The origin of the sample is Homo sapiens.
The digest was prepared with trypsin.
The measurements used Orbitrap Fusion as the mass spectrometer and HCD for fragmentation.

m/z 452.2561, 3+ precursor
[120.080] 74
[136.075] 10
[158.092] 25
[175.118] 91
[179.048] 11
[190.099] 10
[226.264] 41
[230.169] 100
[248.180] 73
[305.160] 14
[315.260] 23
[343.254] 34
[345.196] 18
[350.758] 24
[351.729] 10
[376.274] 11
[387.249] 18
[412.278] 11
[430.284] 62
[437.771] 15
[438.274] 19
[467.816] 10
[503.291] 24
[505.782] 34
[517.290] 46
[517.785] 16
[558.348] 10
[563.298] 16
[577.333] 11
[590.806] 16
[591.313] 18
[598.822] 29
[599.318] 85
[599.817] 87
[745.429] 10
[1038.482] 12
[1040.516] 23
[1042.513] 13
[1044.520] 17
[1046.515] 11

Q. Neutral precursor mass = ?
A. 1353.746 Da; that is (m/z − 1.00728) times 3.

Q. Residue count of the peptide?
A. 7 residues long.

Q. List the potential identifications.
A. (tmt)-DK(tmt)AEMFR
ID confidence: high, 95%

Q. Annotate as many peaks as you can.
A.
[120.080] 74 imm. F
[136.075] 10 none
[158.092] 25 y(1)-NH3
[175.118] 91 y(1)
[179.048] 11 none
[190.099] 10 none
[226.264] 41 none
[230.169] 100 intact tag
[248.180] 73 none
[305.160] 14 y(2)-NH3
[315.260] 23 none
[343.254] 34 none
[345.196] 18 b(1)
[350.758] 24 none
[351.729] 10 b(2)++
[376.274] 11 none
[387.249] 18 b(3)++
[412.278] 11 none
[430.284] 62 none
[437.771] 15 none
[438.274] 19 none
[467.816] 10 none
[503.291] 24 none
[505.782] 34 y(6)++
[517.290] 46 b(5)++
[517.785] 16 none
[558.348] 10 none
[563.298] 16 none
[577.333] 11 none
[590.806] 16 none
[591.313] 18 none
[598.822] 29 none
[599.318] 85 none
[599.817] 87 none
[745.429] 10 none
[1038.482] 12 none
[1040.516] 23 none
[1042.513] 13 none
[1044.520] 17 none
[1046.515] 11 none

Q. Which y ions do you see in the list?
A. y1 and y6.

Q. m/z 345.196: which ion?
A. The signal at m/z 345.196 is annotated b(1): the first residue (D), charge 1+.

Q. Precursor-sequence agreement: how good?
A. Error in ppm: -1.2 (calculated m/z 452.2566).

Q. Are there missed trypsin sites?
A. Missed after K2; count 1.